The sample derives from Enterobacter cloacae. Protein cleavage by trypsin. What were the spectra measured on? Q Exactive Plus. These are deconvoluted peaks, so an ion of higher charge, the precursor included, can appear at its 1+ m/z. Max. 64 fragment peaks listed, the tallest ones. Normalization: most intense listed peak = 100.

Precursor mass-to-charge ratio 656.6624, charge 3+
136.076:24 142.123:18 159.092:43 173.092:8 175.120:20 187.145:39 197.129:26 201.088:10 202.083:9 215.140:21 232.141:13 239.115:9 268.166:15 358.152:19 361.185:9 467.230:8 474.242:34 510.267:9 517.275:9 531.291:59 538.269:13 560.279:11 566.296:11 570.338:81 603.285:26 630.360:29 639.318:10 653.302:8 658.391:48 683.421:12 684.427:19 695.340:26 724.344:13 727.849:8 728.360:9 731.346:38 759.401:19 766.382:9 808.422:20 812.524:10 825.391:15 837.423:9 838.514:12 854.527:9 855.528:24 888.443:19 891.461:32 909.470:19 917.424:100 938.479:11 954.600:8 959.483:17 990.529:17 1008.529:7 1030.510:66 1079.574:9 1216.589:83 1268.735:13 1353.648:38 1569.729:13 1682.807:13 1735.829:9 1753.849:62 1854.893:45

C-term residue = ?
Arginine, R.

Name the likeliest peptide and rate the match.
ITAIDTHWIWQEGNQR (99%)

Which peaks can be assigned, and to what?
159.092 W immonium, 173.092 internal TA, 175.120 y1, 187.145 a2, 197.129 b2-H2O, 215.140 b2, 239.115 internal TH, 268.166 b3-H2O, 467.230 internal IDTH, 474.242 y4, 517.275 b9-H2O^2+, 603.285 y5, 727.849 y11^2+, 731.346 y6, 917.424 y7, 938.479 b8, 1030.510 y8, 1216.589 y9, 1353.648 y10, 1569.729 y12, 1682.807 y13, 1735.829 y14-H2O, 1753.849 y14, 1854.893 y15

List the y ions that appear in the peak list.
y1, y4, y5, y6, y7, y8, y9, y10, y11, y12, y13, y14 and y15.

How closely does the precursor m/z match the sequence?
Theoretical m/z 656.6623; mass error +0.2 ppm.

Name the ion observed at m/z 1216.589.
It is y9 at m/z 1216.589: the last 9 residues (WIWQEGNQR), charge 1+.